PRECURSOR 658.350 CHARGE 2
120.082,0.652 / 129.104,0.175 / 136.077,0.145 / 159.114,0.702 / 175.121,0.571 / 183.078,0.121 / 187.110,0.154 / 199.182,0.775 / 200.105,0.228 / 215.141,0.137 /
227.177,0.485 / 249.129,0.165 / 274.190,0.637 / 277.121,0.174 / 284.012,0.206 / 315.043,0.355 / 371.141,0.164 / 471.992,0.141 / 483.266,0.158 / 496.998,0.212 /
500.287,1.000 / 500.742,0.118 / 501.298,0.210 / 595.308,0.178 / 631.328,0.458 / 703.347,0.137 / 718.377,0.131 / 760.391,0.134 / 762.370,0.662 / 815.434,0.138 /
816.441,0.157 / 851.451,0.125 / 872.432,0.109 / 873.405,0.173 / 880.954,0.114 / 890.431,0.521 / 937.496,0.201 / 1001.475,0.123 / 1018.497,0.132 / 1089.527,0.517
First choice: LIAQQMMPEVR
Reliability: high, 99%
Other possibilities: nothing close
Mods: none; Explained intensity: 55%; Bond coverage: 8 of 10; Protein: V-type proton ATPase subunit E 1 (ATP6V1E1, P36543); Measured neutral mass: 1314.685 Da; Order not fixed by the main ion series: P8-E9
Fragment annotation: {"175.121": "y1", "199.182": "a2", "200.105": "int(AQ)", "227.177": "b2", "274.190": "y2", "483.266": "y4-NH3", "500.287": "y4", "500.742": "y8-H2O^2+", "631.328": "y5", "762.370": "y6", "873.405": "y7-NH3", "890.431": "y7", "1018.497": "y8", "1089.527": "y9"}

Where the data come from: Species: Homo sapiens. Acquired with HCD fragmentation.